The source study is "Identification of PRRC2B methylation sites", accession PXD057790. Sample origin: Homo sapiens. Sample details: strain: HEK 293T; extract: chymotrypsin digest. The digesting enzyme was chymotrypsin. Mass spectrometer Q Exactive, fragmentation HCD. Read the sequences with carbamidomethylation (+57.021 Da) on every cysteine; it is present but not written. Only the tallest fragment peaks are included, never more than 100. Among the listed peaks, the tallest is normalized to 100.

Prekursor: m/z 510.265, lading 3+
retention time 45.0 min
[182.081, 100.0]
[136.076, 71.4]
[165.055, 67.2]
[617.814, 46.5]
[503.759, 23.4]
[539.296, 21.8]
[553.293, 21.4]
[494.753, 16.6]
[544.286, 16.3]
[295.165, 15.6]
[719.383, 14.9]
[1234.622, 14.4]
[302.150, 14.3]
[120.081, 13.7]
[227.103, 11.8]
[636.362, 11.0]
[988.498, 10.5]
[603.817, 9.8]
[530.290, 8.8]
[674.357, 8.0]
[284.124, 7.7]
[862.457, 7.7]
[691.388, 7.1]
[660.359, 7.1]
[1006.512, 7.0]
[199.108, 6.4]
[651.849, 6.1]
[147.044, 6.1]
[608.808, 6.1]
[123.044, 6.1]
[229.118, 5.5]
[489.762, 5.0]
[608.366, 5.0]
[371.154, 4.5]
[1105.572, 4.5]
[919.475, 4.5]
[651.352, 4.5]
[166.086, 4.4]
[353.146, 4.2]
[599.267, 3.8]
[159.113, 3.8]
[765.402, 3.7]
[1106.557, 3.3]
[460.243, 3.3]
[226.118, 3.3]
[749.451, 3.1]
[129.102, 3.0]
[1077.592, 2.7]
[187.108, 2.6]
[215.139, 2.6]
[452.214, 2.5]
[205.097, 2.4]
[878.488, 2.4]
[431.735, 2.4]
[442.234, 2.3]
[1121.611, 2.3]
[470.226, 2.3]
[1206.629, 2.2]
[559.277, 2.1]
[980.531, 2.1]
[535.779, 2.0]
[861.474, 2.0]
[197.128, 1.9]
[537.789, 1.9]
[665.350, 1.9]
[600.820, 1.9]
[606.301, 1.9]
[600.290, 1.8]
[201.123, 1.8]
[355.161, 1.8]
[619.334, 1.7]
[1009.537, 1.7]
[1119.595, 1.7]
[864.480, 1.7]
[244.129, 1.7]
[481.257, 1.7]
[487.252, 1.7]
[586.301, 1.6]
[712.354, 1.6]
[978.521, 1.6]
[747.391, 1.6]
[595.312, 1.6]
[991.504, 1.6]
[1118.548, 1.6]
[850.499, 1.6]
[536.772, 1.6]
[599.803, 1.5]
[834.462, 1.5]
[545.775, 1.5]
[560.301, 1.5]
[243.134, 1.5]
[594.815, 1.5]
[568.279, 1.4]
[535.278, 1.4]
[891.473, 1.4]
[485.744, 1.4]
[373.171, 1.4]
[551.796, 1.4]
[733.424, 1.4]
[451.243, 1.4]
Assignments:
  182.081 y_1
  295.165 y_2
  636.362 b_5
  862.457 b_7
  431.735 b_7++
  919.475 b_8
  460.243 b_8++
  1006.512 b_9
  503.759 b_9++
  1105.572 b_10
  553.293 b_10++
  1234.622 b_11
  617.814 b_11++
  674.357 b_12++
  619.334 b_5-NH3
  988.498 b_9-H2O
  494.753 b_9-H2O++
  544.286 b_10-H2O++
  608.808 b_11-H2O++
  665.350 b_12-H2O++
  608.366 a_5
  834.462 a_7
  978.521 a_9
  1206.629 a_11
  159.113 internal SV-CO
  187.108 internal SV
  199.108 internal PE-CO
  201.123 internal VE-CO
  205.097 internal FG
  215.139 internal EL-CO
  226.118 internal GSV-H2O
  227.103 internal PE
  229.118 internal VE
  243.134 internal EL
  244.129 internal GSV
  284.124 internal PEG
  302.150 internal GFP
  371.154 internal PEGS
  373.171 internal EGSV
  470.226 internal PEGSV
  599.267 internal PEGSVE
  120.081 F immonium
  136.076 Y immonium
Suggested sequence: KRFGFPEGSVELY (confidence 0.99)
Formula: C72H105N17O20 | Calculated mass: 1527.7722 Da | Share of listed intensity explained: 66% | Backbone bonds with an ion: 7 of 12 | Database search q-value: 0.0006 | Observed mass: 1527.773 Da | Termini: one end was not made by the enzyme